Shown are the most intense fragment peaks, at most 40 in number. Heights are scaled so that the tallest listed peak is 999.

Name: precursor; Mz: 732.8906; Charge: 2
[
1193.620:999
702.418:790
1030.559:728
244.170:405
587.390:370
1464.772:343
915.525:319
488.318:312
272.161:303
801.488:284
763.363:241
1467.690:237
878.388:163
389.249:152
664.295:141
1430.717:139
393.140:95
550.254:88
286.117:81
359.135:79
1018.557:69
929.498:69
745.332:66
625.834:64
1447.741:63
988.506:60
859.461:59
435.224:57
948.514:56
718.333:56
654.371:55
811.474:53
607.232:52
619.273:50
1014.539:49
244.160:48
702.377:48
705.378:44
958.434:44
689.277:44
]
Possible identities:
1. [Carbamidomethyl]-TLYDNVDVVTIR: 0.70
2. another sequence or form: 0.30
Matched peaks: 244.170: a2, 272.161: b2, 389.249: y3, 393.140: int(YDN), 435.224: b3, 488.318: y4, 550.254: b4, 587.390: y5, 664.295: b5, 702.418: y6, 763.363: b6, 801.488: y7, 878.388: b7, 915.525: y8, 1030.559: y9, 1193.620: y10, 1464.772: precursor

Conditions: Enzyme used for proteolysis: trypsin. Source instrument: timsTOF Pro.